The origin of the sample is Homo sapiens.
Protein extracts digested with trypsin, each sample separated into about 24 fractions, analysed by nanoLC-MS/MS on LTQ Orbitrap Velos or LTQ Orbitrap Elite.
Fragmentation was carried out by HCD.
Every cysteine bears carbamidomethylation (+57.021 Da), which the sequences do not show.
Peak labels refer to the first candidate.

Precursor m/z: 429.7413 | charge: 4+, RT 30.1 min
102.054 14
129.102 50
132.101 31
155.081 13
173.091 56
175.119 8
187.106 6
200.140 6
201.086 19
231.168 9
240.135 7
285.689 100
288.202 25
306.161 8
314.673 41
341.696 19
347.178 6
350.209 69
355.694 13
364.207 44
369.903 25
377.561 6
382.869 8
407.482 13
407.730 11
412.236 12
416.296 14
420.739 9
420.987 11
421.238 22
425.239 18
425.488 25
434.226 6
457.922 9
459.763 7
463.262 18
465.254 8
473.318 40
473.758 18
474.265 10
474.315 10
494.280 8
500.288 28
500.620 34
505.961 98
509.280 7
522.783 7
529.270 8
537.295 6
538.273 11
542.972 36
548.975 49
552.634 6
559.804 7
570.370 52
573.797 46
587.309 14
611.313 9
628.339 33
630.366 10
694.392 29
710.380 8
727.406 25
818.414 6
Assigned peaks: 175.119 is y1 +R, 288.202 is y2 +L, 416.296 is y3 +K, 473.318 is y4 +G, 570.370 is y5 +P, 285.689 is y5^2, 350.209 is y6^2 +E, 377.561 is y9^3 +RKF, 630.366 is y10^2 +E, 694.392 is y11^2 +Q, 463.262 is y11^3, 505.961 is y12^3 +K, 548.975 is y13^3 +E, 201.086 is b2 +AE, 509.280 is b8^2, 573.797 is b9^2 +E, 382.869 is b9^3, 434.226 is b11^3 +PG, 200.140 is y3-NH3^2, 341.696 is y6-NH3^2, 173.091 is a2, 425.239 is parent-H2O^4, 425.488 is parent-NH3^4, 155.081 is int(PG), 102.054 is Imm-E
Proposed sequence: AEKQERKFEPGKLR - highly likely
Mods: none; Calculated mass: 1714.9479 Da; Precursor mass error: -6.8 ppm; Source protein: Calponin-1 (CNN1, P51911); Protein positions: 145-158; Taxon: Homo sapiens; Order not shown by the fragments: R6-F8